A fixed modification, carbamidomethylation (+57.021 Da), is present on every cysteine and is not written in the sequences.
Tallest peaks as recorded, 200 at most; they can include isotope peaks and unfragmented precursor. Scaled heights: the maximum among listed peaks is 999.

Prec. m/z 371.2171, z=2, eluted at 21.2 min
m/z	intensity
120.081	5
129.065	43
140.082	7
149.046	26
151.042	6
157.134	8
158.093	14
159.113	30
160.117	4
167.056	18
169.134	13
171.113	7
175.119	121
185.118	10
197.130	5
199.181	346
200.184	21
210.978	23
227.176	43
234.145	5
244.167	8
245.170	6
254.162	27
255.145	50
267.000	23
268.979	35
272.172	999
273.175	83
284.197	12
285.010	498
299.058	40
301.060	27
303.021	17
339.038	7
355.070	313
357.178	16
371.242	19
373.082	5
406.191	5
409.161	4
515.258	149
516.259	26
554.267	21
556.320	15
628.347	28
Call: LIGADPR
Posterior probability: 99%
Chemical formula: C32H56N10O10
Precursor mass error: +2.1 ppm
Backbone bonds with an ion: 5 of 6
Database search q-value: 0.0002
Protein: Probable periplasmic serine endoprotease DegP-like (htrA, P0C114)
Protein's organism: Brucella abortus
Neutral mass: 740.420 Da
Labelled peaks: GA internal = 129.065, y(1)-NH3 = 158.093, IG internal = 171.113, y(1) = 175.119, a(2) = 199.181, a(2) M+1 = 200.184, b(2) = 227.176, y(2)-H2O = 254.162, y(2)-NH3 = 255.145, y(2) = 272.172, y(2) M+1 = 273.175, b(3) = 284.197, IGAD internal = 357.178, y(5) = 515.258, y(5) M+1 = 516.259, y(6) = 628.347

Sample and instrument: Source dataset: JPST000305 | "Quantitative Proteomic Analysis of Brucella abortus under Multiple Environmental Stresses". The biological material was derived from Brucella abortus. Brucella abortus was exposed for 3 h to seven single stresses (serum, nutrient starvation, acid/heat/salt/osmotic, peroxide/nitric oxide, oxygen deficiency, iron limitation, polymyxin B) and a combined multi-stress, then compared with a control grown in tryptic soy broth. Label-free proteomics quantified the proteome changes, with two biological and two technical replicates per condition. Experimental condition: strain: 104-M; material: cells. Cleavage enzyme: trypsin. The mass spectrometer was Q Exactive.